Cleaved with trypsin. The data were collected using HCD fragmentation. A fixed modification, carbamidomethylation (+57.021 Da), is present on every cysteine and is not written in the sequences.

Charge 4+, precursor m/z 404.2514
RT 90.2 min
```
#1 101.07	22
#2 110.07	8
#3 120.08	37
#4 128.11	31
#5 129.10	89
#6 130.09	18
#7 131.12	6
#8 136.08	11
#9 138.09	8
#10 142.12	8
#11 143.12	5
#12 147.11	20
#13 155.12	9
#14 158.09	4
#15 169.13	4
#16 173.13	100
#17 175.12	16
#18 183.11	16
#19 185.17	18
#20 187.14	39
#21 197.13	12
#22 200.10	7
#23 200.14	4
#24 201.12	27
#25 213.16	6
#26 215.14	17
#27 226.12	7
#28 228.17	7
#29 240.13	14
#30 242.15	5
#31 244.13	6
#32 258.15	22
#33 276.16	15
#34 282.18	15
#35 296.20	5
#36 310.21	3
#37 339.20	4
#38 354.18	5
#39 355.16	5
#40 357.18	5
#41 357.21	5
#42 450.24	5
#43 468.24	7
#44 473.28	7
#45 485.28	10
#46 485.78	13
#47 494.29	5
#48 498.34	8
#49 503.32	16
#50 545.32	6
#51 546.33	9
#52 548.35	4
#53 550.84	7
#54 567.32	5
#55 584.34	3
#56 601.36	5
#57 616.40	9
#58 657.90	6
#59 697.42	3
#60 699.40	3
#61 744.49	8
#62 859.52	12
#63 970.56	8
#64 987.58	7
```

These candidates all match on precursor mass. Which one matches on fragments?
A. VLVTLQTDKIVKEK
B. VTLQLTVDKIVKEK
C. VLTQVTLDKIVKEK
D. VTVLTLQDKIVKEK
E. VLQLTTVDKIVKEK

Which one? D, VTVLTLQDKIVKEK.

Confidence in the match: very strong
Ion assignments:
- 173.13: a2+
- 129.10: y1-H2O+
- 187.14: int. LT-CO
- 201.12: b2+
- 101.07: Q immonium
- 258.15: y2-H2O+
- 147.11: y1+
- 130.09: y1-NH3+
- 185.17: int. VL-CO
- 215.14: int. LT
- 183.11: b2-H2O+
- 503.32: y4+
- 282.18: b3-H2O+
- 276.16: y2+
- 485.78: y8-NH3++
- 197.13: int. LT-H2O
- 859.52: y7+
- 616.40: y5+
- 744.49: y6+
- 970.56: y8-NH3+
- 550.84: y9++
- 987.58: y8+
- 228.17: int. VK
- 657.90: y11++
- 213.16: int. VL
- 244.13: int. DK
- 601.36: y10++
- 494.29: y8++
- 357.21: int. DKI
- 242.15: int. LQ
- 357.18: int. LQD